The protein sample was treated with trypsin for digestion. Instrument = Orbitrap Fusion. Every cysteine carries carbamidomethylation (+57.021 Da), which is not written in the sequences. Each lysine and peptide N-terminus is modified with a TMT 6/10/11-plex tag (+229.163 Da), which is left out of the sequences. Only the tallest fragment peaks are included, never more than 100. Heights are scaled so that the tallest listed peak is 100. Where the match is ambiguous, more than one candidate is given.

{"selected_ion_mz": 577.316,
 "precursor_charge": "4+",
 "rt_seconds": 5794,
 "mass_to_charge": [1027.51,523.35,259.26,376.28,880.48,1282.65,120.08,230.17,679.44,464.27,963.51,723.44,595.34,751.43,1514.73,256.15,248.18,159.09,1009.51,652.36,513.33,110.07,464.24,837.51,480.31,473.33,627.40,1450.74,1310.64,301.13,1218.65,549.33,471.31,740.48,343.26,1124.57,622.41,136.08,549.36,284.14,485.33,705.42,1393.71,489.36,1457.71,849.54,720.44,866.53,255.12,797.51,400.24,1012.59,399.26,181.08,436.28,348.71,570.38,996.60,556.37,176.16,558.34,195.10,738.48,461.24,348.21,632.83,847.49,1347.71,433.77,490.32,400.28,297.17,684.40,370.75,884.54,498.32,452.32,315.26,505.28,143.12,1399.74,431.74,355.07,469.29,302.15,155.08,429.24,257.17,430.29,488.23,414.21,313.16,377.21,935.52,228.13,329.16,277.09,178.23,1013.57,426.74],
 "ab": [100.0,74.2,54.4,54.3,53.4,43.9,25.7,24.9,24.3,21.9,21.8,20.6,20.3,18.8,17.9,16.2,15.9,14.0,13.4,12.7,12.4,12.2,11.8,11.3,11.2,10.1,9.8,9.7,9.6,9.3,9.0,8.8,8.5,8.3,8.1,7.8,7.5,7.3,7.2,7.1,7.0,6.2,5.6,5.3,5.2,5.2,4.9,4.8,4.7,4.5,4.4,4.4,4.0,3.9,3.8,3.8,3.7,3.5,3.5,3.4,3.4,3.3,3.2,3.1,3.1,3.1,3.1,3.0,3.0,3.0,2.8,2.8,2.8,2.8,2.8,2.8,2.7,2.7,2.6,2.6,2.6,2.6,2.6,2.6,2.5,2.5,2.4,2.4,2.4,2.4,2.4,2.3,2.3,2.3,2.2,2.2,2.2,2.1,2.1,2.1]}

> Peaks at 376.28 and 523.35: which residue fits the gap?
Gap of 147.07 observed, consistent with residue mass 147.07 for phenylalanine (F).

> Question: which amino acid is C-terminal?
Lysine, written K.

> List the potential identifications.
LHN(deam)GVEM(ox)PWFGLGVFK
Chance of being right: 99%

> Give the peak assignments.
b7 = 1027.51, y2 = 523.35, y1 = 376.28, b6 = 880.48, a9 = 1282.65, imm(F) = 120.08, whole tag = 230.17, y4 = 679.44, b7-CH4SO = 963.51, a5 = 723.44, b3 = 595.34, b5 = 751.43, b11 = 1514.73, internal PW-CO = 256.15, imm(W) = 159.09, b7-H2O = 1009.51, b4 = 652.36, imm(H) = 110.07, b2 = 480.31, b11-CH4SO = 1450.74, b9 = 1310.64, b1 = 343.26, b8 = 1124.57, y3 = 622.41, internal PW = 284.14, b10-CH4SO = 1393.71, b10 = 1457.71, y6 = 849.54, y7 = 996.60, a2 = 452.32, a1 = 315.26, b6-H2O^2+ = 431.74, internal PWFG = 488.23, internal GLG = 228.13, internal EM(ox) = 277.09

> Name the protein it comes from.
Glyoxal reductase (yvgN, O32210), residues 11 to 26.